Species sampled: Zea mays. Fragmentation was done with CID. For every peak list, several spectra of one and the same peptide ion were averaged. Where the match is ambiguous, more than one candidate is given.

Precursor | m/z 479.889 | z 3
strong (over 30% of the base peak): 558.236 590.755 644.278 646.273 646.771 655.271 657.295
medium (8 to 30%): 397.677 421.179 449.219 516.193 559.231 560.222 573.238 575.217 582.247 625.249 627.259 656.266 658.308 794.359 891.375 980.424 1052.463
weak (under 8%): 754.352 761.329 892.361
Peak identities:
m/z 421.179: y3
m/z 558.236: y4
m/z 657.295: y5
m/z 794.359: y6
m/z 397.677: y6 2+
m/z 980.424: y8
m/z 590.755: y10 2+
m/z 655.271: y11 2+
m/z 644.278: b6
m/z 646.273: b11 2+
m/z 891.375: y7-H2O
m/z 892.361: y7-NH3
m/z 582.247: y10-NH3 2+
m/z 627.259: b6-NH3
m/z 559.231: y4 M+1
m/z 658.308: y5 M+1
Sequence: KEEAADHVHC[Carbamidomethyl]NK - firm, 99%
Modifications: carbamidomethylation on C10
Elemental formula: C58H92N20O21S
Monoisotopic mass: 1436.6467 Da
Share of listed intensity explained: 73%
Cleavages seen: 8 of 11